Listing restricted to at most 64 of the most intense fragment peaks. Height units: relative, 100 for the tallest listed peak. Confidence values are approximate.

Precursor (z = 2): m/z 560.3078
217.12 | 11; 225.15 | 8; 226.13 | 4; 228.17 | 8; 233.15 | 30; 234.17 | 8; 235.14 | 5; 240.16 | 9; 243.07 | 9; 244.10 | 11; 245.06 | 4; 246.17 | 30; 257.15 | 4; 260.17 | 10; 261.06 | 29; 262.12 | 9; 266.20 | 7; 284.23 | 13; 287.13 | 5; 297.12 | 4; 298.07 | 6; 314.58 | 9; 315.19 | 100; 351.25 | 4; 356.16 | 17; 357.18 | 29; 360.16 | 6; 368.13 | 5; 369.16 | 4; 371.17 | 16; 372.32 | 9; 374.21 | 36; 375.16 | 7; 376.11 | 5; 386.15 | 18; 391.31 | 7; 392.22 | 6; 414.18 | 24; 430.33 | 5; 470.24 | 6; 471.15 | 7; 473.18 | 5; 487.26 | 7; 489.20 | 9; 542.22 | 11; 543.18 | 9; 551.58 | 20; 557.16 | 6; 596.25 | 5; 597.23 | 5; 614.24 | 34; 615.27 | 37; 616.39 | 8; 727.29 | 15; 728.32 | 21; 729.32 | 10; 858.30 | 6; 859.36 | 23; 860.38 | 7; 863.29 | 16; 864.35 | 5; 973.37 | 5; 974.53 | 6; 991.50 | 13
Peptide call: KQTEELMLK
Confidence in the match: very strong
Modified residues: none | Monoisotopic mass: 1118.6005 Da | Bond coverage: 4 of 8 | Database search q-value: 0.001 | Source protein: Sporulation kinase A (kinA, P16497) | Protein positions: 381-389 | Residues the ladder does not order: T3-L6, L8-K9
Labelled peaks: 260.17 y2, 391.31 y3, 863.29 y7, 991.50 y8, 257.15 b2, 243.07 y2-NH3, 374.21 y3-NH3, 974.53 y8-NH3, 240.16 b2-NH3, 470.24 b4-NH3, 551.58 precursor-H2O(2+), 375.16 y3-NH3+i, 864.35 y7+i

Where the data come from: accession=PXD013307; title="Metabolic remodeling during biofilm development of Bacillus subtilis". Organism(s): Bacillus subtilis subsp. subtilis NCIB 3610 = ATCC 6051 = DSM 10. Sample details: strain: NCIB 3610; material: pellicle biofilm cells; time: 28 h. The digestion used trypsin. Note that fragmentation was by HCD. MS2 resolution: low (0.5 m/z tolerance).